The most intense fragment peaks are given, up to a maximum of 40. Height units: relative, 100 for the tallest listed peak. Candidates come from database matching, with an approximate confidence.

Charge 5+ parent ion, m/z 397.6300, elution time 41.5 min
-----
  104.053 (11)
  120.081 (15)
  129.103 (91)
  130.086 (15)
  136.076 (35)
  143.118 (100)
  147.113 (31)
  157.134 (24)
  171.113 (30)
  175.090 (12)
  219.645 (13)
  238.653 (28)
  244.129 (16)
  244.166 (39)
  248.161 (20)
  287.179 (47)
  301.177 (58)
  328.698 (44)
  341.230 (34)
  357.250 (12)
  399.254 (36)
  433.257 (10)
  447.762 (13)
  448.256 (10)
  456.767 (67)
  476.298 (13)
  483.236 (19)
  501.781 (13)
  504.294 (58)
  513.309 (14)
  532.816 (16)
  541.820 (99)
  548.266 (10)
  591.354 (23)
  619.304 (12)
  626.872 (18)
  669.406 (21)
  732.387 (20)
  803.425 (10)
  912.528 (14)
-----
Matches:
  ALRYPMAVGLN[Deamidated]KGHKVTK (confidence 99%)
Molecular formula: C89H150N26O23S
Precursor mass error: +2.4 ppm
Cleavages seen: 12 of 17
Taxon: Homo sapiens
Neutral mass: 1983.114 Da
Residues whose order the peaks leave open: A1-R3, G13-V16
Explained peaks: y1 at 147.113, y2 at 248.161, y6 at 669.406, y7(2+) at 399.254, y8 at 912.528, y8(2+) at 456.767, y9(2+) at 513.309, y10(2+) at 541.820, y11(2+) at 591.354, y12(2+) at 626.872, b3 at 341.230, b4 at 504.294, b5(2+) at 301.177, b6 at 732.387, b7 at 803.425, y1-H2O at 129.103, y1-NH3 at 130.086, y8-H2O(2+) at 447.762, y8-NH3(2+) at 448.256, y10-H2O(2+) at 532.816, a2 at 157.134, a4 at 476.298, internal AV-CO at 143.118, internal AV at 171.113, internal N[Deamidated]K at 244.129, internal LRY at 433.257, internal RYPM at 548.266, immonium M at 104.053, immonium Y at 136.076

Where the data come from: The sample was prepared from Homo sapiens. The study develops serial RNA interactome capture (serIC), repeated oligo-dT purification of UV-crosslinked poly(A) RNA-protein complexes, and applies it to nuclei of proliferating K562 cells to define the nuclear RNA-binding proteome. UV-crosslinked samples are compared with non-crosslinked controls across several replicate experiments. Whole proteomes of nuclear and cytoplasmic fractions are also measured for protein abundance. Recorded for this sample: strain: K562; material: cytoplasmic fraction; extract: total protein; method: nanoLC-MS/MS Q Exactive Plus, data-dependent; fraction: unfractionated. Proteolysis: trypsin. Fragmentation mode: HCD.